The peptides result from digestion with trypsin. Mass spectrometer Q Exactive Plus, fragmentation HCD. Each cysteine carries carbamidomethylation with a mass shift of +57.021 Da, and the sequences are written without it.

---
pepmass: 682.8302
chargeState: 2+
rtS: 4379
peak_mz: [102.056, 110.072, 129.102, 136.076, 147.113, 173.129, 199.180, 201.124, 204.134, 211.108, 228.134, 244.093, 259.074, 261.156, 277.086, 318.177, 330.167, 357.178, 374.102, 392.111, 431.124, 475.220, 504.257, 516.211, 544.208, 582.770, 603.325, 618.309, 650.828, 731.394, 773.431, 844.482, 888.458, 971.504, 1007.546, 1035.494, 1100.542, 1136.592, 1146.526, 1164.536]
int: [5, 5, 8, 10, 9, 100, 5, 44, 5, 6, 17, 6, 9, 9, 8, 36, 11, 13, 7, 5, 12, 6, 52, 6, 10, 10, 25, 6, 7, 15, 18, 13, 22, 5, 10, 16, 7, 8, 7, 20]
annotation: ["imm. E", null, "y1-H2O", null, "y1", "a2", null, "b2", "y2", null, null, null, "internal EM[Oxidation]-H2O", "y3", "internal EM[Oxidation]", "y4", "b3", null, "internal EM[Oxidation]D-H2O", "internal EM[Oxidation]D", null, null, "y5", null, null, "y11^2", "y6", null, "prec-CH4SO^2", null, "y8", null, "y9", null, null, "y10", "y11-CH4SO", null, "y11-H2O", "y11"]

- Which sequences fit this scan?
  #1 SIEM[Oxidation]DGLVWGGGK	0.99

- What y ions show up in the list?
  y1, y2, y3, y4, y5, y6, y8, y9, y10 and y11.

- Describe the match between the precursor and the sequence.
  The calculated value is m/z 682.8294, and the resulting error is +1.2 ppm.

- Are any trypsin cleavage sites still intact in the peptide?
  No missed cleavages.

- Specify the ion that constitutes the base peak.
  m/z 173.129: a2, the first 2 residues (SI), charge 1+, minus CO.